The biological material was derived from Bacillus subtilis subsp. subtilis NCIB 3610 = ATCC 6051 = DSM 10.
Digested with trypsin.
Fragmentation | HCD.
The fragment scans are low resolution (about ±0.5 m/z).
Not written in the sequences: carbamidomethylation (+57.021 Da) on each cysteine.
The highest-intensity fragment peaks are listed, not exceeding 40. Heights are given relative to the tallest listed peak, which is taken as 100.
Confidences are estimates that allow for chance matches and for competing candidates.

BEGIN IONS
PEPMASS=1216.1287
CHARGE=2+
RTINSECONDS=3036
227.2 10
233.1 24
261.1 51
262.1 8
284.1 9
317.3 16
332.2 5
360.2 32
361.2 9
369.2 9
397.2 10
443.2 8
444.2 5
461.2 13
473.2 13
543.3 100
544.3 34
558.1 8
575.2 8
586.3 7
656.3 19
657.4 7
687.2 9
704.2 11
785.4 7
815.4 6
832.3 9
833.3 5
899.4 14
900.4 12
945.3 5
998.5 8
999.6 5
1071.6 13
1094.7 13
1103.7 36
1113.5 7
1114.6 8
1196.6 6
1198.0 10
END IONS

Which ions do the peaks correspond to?
317.3 -> y3 | 543.3 -> y5 | 656.3 -> y6 | 785.4 -> y7 | 899.4 -> y8 | 998.5 -> y9 | 1113.5 -> y10 | 227.2 -> b2 | 586.3 -> b5 | 558.1 -> a5 | 687.2 -> b6 or y12(2+) | 544.3 -> y5 iso1 | 657.4 -> y6 iso1 | 999.6 -> y9 iso1

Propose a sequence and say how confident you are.
#1 LIPYVTNEQIM[+15.9949]DVNELPEGIK, probability 99%